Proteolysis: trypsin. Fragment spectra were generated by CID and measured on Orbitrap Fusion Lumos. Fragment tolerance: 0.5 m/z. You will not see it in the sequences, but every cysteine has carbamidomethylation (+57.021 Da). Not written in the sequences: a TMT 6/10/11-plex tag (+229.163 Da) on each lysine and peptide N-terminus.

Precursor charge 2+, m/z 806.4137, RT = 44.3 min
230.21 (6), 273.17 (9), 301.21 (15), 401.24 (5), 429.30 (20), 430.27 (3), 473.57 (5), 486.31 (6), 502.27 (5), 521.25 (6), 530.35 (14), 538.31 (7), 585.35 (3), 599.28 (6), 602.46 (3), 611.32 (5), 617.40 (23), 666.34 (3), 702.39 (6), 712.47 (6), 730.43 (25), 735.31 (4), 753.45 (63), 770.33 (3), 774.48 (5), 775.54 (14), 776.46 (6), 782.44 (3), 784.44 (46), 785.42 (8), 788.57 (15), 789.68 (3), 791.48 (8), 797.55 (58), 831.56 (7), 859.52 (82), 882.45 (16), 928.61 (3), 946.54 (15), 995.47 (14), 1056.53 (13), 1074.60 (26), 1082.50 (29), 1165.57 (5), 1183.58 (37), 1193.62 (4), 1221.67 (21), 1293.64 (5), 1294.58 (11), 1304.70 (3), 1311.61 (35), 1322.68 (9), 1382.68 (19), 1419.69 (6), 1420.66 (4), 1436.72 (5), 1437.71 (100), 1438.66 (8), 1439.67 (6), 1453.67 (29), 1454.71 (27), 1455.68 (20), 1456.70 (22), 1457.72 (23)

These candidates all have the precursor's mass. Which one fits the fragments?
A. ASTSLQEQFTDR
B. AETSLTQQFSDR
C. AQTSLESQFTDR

It's C: AQTSLESQFTDR.

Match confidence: confident, 99%
Annotated peaks:
273.17  y2-NH3 or a1
301.21  b1
401.24  a2
429.30  b2
430.27  b2 13C
502.27  a3
521.25  y4-NH3
530.35  b3
538.31  y4
599.28  b4-H2O
617.40  b4
666.34  y5
702.39  a5
712.47  b5-H2O
730.43  b5
735.31  y6-H2O
753.45  y6
797.55  p-H2O++
831.56  a6
859.52  b6
882.45  y7
928.61  b7-H2O
946.54  b7
995.47  y8
1056.53  b8-H2O
1074.60  b8
1082.50  y9
1165.57  y10-H2O
1183.58  y10
1193.62  a9
1221.67  b9
1293.64  y11-H2O
1294.58  y11-NH3
1304.70  b10-H2O
1311.61  y11
1322.68  b10
1419.69  b11-H2O
1437.71  b11
1438.66  b11 13C